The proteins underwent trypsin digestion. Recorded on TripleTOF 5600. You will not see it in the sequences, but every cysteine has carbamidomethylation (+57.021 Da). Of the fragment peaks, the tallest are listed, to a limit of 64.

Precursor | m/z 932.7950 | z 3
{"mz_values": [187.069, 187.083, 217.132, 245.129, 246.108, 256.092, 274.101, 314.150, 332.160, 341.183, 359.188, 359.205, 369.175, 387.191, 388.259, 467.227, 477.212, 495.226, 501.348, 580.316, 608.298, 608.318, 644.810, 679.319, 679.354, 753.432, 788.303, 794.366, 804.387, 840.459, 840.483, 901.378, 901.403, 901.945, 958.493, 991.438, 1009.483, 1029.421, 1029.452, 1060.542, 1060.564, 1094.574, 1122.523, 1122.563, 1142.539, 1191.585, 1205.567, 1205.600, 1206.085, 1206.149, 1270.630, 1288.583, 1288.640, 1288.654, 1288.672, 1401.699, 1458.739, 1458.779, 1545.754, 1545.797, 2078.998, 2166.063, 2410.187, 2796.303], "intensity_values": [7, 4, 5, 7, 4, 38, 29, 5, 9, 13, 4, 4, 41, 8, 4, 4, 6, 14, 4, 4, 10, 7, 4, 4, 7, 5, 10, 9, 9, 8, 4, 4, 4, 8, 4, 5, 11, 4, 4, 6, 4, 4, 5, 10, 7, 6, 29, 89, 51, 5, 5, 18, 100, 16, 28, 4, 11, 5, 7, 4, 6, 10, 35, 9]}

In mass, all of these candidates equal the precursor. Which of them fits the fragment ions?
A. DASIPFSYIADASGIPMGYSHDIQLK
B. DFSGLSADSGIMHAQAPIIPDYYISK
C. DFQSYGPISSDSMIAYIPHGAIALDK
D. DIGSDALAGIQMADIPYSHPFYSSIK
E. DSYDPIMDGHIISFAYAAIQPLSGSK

A, namely DASIPFSYIADASGIPMGYSHDIQLK.

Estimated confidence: almost certain
Ions assigned:
* 388.259 = y3
* 501.348 = y4
* 753.432 = y6
* 840.459 = y7
* 1060.542 = y9
* 1191.585 = y10
* 1288.640 = y11
* 644.810 = y11^2
* 1401.699 = y12
* 1458.739 = y13
* 1545.754 = y14
* 901.945 = y17^2
* 958.493 = y18^2
* 2078.998 = y19
* 2166.063 = y20
* 2410.187 = y22
* 1205.600 = y22^2
* 187.069 = b2
* 274.101 = b3
* 387.191 = b4
* 1270.630 = y11-H2O
* 256.092 = b3-H2O
* 369.175 = b4-H2O
* 246.108 = a3
* 245.129 = int(PF)
* 314.150 = int(PFS-H2O)
* 332.160 = int(PFS)
* 495.226 = int(PFSY)